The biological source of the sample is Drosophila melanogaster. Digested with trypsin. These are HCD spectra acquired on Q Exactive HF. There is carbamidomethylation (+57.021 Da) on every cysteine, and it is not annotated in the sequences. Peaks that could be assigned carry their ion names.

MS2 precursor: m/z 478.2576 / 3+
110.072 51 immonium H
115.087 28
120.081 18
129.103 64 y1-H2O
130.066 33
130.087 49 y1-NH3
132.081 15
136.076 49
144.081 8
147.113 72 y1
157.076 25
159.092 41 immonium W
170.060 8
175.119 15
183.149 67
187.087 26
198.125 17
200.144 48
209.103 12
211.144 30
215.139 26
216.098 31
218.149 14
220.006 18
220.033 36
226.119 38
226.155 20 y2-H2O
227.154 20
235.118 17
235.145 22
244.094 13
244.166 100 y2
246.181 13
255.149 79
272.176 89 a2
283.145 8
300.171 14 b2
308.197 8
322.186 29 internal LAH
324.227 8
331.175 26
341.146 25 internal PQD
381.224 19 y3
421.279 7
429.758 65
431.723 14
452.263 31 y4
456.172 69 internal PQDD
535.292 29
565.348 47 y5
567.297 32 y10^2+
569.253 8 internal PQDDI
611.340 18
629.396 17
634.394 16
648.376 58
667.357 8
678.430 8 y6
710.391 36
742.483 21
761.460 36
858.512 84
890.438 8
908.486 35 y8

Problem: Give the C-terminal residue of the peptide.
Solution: It is lysine (K).

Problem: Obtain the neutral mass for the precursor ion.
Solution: Computed: 1431.751 Da. Method: (m/z − 1.00728) × 3.

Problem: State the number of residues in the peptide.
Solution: 12 amino acid residues.

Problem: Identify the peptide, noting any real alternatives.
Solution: WLPQDDILAHPK - almost certain, 99%

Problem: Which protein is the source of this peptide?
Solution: RE03785p (Ugt37D1, Q8SZD9), residues 364 to 375.

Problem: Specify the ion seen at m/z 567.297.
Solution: The ion observed at m/z 567.297 is y10^2+. It represents the last 10 residues (PQDDILAHPK), charge 2+.